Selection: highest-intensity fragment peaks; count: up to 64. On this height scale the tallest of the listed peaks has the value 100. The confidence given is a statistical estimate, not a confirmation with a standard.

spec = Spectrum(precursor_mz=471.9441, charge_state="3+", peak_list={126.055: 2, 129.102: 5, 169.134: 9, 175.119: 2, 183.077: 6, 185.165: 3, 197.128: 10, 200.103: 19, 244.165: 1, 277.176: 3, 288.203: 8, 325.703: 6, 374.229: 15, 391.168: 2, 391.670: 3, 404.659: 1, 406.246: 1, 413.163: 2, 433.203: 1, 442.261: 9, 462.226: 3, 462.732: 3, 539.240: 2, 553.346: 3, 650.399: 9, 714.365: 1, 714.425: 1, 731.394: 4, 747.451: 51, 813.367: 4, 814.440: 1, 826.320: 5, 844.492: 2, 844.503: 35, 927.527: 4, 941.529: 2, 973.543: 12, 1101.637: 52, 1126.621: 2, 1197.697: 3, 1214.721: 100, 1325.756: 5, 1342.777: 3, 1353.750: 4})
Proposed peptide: AQIKESLRAELR (0.99)
Elemental formula: C60H108N20O19 | Monoisotopic mass: 1412.8100 Da | Error: +0.4 ppm | Backbone bonds with an ion: 7 of 11 | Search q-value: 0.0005 | Protein's organism: Homo sapiens | Order taken from the database: S6-E10
Labelled peaks:
mz,ion
175.12,y1
183.08,b2-NH3
200.10,b2
288.20,y2
844.50,y7
973.54,y8
1101.64,y9
1126.62,b10
1197.70,y10-NH3
1214.72,y10
1325.76,y11-NH3
1342.78,y11

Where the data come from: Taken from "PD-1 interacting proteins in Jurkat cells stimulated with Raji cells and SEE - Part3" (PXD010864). Taxonomy: Homo sapiens. Conditions of this sample: strain: Jurkat T cells with Raji B cells; material: cell lysate; extract: Strep-Tactin affinity purification of PD-1 complexes. Digestion: trypsin. The measurements were made on Orbitrap Fusion Lumos. Processing: isotope clusters collapsed and converted to charge 1; other peaks left as measured.